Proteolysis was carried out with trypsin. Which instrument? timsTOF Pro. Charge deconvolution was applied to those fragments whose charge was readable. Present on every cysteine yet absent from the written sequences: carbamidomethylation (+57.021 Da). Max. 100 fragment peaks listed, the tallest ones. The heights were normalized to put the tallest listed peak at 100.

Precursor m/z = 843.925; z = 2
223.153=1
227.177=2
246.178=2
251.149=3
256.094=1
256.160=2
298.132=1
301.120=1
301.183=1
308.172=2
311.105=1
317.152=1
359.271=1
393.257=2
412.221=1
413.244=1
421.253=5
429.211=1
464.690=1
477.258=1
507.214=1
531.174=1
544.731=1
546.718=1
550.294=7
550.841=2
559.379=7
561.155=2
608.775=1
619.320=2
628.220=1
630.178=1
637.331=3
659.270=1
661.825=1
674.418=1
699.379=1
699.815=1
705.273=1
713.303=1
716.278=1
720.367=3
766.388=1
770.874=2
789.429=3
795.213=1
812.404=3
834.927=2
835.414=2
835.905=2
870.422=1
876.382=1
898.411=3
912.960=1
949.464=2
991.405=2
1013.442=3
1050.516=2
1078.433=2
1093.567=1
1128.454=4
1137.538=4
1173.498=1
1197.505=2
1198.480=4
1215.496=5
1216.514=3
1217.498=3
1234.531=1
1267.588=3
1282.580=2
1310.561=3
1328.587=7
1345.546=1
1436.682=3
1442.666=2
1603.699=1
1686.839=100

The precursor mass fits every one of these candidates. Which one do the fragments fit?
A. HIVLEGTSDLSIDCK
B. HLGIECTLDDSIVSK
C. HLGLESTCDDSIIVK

Choice C, HLGLESTCDDSIIVK. Totals of matched b and y ions: 3 for A, 7 for B and 21 for C.

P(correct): 99%
Fragment assignments:
ion	m/z
a2	223.153
y2	246.178
b2	251.149
b3	308.172
y3	359.271
a4	393.257
b4	421.253
b9^2+	507.214
b5	550.294
y5	559.379
b6-H2O	619.320
b6	637.331
y6	674.418
b7-H2O	720.367
y14-H2O^2+	766.388
b14^2+	770.874
y7	789.429
precursor-H2O^2+	834.927
precursor-NH3^2+	835.414
b8	898.411
y8	949.464
b9	1013.442
y9	1050.516
b10	1128.454
y10	1137.538
b11-H2O	1197.505
b11	1215.496
b12-H2O	1310.561
b12	1328.587
y13	1436.682
precursor	1686.839